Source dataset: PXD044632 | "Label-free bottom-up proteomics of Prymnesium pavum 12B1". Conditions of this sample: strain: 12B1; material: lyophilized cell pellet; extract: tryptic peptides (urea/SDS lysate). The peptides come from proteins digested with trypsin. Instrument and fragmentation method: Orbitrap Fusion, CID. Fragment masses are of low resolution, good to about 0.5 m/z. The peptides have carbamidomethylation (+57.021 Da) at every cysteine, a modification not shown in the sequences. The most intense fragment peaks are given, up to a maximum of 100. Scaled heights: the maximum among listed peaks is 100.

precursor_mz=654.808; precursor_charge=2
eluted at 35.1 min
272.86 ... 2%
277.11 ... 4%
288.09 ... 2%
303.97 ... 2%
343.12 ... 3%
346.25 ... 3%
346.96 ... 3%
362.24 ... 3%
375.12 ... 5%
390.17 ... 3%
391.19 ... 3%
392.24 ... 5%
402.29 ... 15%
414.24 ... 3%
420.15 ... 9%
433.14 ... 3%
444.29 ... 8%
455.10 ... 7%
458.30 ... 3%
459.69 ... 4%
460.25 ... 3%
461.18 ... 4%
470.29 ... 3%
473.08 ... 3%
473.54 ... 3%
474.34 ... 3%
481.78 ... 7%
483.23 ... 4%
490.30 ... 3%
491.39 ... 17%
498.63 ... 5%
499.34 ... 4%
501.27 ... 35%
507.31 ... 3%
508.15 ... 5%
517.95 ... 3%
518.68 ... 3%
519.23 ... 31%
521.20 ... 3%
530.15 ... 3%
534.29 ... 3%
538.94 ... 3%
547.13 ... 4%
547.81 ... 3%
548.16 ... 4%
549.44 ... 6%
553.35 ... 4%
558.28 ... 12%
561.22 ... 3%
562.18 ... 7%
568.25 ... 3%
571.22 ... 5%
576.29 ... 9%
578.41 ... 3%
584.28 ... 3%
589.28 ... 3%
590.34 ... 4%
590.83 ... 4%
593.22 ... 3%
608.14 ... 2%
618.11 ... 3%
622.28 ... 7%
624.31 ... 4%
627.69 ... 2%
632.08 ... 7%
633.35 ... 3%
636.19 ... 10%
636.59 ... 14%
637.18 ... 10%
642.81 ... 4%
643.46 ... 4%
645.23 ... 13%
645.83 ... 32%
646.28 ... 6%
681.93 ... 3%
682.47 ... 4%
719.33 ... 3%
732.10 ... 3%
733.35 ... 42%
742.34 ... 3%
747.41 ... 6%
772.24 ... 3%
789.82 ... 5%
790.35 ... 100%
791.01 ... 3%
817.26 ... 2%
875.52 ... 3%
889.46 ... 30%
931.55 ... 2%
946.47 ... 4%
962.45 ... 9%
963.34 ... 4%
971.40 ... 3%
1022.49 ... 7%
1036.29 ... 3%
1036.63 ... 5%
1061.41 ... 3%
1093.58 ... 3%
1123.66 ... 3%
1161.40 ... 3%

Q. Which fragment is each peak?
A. y6+ (636.19) | y7+ +P (733.35) | y8+ +G (790.35) | y9+ +V (889.46) | b5+ (420.15) | b6+ +V (519.23) | b7+ +G (576.29) | b5-H2O+ (402.29) | b6-H2O+ (501.27) | b7-H2O+ (558.28) | b9-H2O+ (742.34) | a5+ (392.24) | a6+ (491.39) | prec-H2O++ (645.83)

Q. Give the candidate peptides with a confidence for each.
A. AGGSFVGPSGSTER (prob. 99%)